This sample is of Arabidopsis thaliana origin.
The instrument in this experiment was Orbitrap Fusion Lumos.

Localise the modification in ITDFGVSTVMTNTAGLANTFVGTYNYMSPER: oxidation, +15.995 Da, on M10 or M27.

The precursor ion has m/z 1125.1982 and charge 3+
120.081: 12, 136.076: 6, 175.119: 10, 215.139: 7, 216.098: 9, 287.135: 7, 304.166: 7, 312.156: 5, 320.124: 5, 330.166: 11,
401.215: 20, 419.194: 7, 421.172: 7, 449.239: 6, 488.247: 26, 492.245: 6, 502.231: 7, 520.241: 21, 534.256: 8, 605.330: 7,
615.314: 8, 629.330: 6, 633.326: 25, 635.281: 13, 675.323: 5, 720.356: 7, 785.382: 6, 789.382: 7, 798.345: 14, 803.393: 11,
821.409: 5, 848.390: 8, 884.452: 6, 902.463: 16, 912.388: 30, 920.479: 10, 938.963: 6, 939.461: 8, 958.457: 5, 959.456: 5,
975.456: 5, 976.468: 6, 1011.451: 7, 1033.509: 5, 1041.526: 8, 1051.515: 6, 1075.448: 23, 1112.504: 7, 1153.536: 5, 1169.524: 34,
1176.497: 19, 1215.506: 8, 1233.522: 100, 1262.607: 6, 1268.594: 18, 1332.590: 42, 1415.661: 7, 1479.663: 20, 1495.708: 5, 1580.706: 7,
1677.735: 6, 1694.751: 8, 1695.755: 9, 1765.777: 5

Putting the modification on M27 matches y7 at 912.388, y10 at 1233.522 and y11 at 1332.590; putting it on M10 does not. The site turns out to be M27: ITDFGVSTVMTNTAGLANTFVGTYNYM[Oxidation]SPER.

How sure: confident, 99%
Ions assigned: immonium F 120.081; immonium Y 136.076; y1 175.119; b2 215.139; TN internal 216.098; y2-17 287.135; y2 304.166; b3-18 312.156; DFG internal 320.124; b3 330.166; y3 401.215; DFGV internal 419.194; TDFG internal 421.172; y4 488.247; b5 534.256; a6 605.330; b6-18 615.314; b6 633.326; y5 635.281; b7 720.356; y6 798.345; b8-18 803.393; b8 821.409; y7-64 848.390; b9-18 902.463; y7 912.388; b9 920.479; y8-64 1011.451; b10-18 1033.509; b10 1051.515; y8 1075.448; y9-64 1112.504; y10-64 1169.524; y9 1176.497; y10-18 1215.506; y10 1233.522; y11-64 1268.594; y11 1332.590; y12-64 1415.661; y12 1479.663; b15 1495.708; y13 1580.706; y14-17 1677.735; y14 1694.751; y14 iso1 1695.755; y15 1765.777